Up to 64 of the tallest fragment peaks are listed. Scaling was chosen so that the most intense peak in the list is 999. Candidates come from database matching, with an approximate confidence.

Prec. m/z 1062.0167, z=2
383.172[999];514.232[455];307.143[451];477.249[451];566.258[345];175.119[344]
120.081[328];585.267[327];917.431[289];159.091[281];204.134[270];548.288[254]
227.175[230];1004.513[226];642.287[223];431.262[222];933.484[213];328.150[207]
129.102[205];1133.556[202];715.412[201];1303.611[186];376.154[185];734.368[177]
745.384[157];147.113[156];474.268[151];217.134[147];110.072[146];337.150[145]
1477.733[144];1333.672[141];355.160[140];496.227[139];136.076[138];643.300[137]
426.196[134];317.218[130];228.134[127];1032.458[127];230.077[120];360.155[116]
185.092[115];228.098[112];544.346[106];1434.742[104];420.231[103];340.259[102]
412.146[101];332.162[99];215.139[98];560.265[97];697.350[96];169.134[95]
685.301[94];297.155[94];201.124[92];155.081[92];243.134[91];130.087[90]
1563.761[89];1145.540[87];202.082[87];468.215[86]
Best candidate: SSASNLETSLEASMGNLNIGK (very high)
Mods: none | Mass error: -1.1 ppm | Share of listed intensity explained: 22% | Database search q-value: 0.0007 | Measured neutral mass: 2122.019 Da
Fragment annotation: [(129.102, "y1-H2O"), (130.087, "y1-NH3"), (147.113, "y1"), (204.134, "y2"), (228.098, "b3-H2O"), (317.218, "y3"), (431.262, "y4"), (544.346, "y5"), (560.265, "b6"), (715.412, "y7"), (933.484, "y9"), (1004.513, "y10"), (1133.556, "y11"), (1333.672, "y13"), (1434.742, "y14"), (1563.761, "y15")]

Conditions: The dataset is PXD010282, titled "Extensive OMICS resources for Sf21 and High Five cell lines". Species listed for the study: Spodoptera frugiperda and Trichoplusia ni. Sample details: strain: Sf21; material: cells; extract: tryptic peptides, high pH reversed-phase prefractionated; method: MaxQuant Andromeda peak list, HCD FTMS. Peptides were produced with trypsin as the protease. Processing: isotope clusters collapsed and converted to charge 1; other peaks left as measured.